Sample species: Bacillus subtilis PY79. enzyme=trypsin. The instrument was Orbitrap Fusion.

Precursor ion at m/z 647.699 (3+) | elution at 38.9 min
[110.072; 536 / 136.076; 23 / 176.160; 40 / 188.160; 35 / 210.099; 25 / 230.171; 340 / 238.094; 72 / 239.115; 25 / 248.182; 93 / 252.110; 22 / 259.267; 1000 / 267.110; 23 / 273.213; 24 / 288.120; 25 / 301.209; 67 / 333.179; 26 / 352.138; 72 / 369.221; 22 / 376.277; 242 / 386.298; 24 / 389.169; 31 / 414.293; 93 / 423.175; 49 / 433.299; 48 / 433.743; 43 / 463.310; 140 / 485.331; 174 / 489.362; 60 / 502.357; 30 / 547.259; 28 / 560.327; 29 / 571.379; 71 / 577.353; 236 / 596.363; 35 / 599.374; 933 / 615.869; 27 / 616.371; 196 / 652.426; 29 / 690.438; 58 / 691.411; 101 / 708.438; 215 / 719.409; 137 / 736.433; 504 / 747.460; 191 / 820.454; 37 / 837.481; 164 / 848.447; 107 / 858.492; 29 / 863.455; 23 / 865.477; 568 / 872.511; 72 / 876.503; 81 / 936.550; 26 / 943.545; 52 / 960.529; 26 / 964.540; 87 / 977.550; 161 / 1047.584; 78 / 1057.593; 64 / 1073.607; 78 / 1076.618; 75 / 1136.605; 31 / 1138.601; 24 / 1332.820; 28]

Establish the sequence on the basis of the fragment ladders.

Neutral precursor mass: 1940.075 Da, from m/z 647.699 at charge 3+.

From a start of water plus a proton (19.018), the y ions read from the C-terminal end:
y1 376.277: +357.259 = K(+229.16)
y2 463.310: +87.033 = S
y3 577.353: +114.043 = N
y4 690.438: +113.085 = L/I
y5 747.460: +57.022 = G
y6 876.503: +129.043 = E
y7 977.550: +101.047 = T
y8 1076.618: +99.068 = V
Step from the last y ion to MH+: 864.46 = an open gap

b series read N-terminus first; origin at a proton (1.007):
b1 301.209: +300.202 = A with the terminal +229.16
b2 414.293: +113.084 = L/I
b3 485.331: +71.038 = A
b4 599.374: +114.043 = N
b5 736.433: +137.059 = H
b6 865.477: +129.044 = E
b7 964.540: +99.063 = V

matched_peptide = [TMT6plex]-AIANHEVTEGINSK[TMT6plex]; calculated_mass = 1940.073 Da. The mass differences alone cannot distinguish L from I.

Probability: 99%
Fragment matches: {"376.277": "y1+", "463.310": "y2+", "577.353": "y3+", "690.438": "y4+", "747.460": "y5+", "876.503": "y6+", "977.550": "y7+", "1076.618": "y8+", "301.209": "b1+", "414.293": "b2+", "485.331": "b3+", "599.374": "b4+", "736.433": "b5+", "865.477": "b6+", "964.540": "b7+", "560.327": "y3-NH3+", "858.492": "y6-H2O+", "960.529": "y7-NH3+", "719.409": "b5-NH3+", "848.447": "b6-NH3+", "1047.584": "b8-H2O+", "273.213": "a1+", "386.298": "a2+", "571.379": "a4+", "708.438": "a5+", "837.481": "a6+", "936.550": "a7+", "239.115": "int. HE-CO", "252.110": "int. NH", "267.110": "int. HE", "288.120": "int. TEG", "110.072": "Imm-H", "230.171": "intact tag"}